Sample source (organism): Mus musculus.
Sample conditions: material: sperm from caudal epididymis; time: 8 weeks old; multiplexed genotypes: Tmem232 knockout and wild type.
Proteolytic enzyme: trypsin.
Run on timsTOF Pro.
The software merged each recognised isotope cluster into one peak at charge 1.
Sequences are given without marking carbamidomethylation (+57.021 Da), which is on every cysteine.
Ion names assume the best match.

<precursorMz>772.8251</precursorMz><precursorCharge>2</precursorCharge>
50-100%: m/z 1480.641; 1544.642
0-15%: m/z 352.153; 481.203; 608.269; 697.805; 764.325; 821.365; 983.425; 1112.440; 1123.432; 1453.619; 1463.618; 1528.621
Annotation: 764.325 (prec-NH3²⁺), 983.425 (y8), 1112.440 (b9), 1544.642 (prec)
Candidate sequences:
1. M(+15.99)REEYGMQAEER [low]